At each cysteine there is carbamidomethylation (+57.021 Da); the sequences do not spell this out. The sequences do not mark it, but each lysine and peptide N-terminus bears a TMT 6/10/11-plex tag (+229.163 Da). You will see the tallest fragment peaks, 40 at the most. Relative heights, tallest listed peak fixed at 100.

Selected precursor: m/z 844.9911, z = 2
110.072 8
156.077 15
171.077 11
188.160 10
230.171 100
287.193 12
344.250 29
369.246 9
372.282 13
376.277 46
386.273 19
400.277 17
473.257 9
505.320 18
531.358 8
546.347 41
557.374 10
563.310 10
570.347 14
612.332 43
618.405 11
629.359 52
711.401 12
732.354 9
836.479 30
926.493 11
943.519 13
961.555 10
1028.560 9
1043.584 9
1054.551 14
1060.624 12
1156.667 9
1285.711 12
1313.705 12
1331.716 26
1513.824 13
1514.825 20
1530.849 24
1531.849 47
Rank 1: RQN[+0.9840]VTNQLEK (prob. 0.95)
PTMs: deamidation on N3 | Chemical formula: C66[13C]8H127N19[15N]2O23 | Theoretical neutral mass: 1687.9623 Da | Mass error: +3.2 ppm | Matched intensity: 52% | Neutral mass: 1687.968 Da | Residues whose order the peaks leave open: Q2-N3, T5-N6
Peak labels: y1 376.277 | y2 505.320 | y3 618.405 | y6 961.555 | y7 1060.624 | b1 386.273 | b3 629.359 | b6 943.519 | b9 1313.705 | y9-H2O 1285.711 | b3-NH3 612.332 | b4-NH3 711.401 | b6-NH3 926.493 | b7-NH3 1054.551 | precursor-NH3++ 836.479 | tag ion 230.171

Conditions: The specimen is from Mus musculus.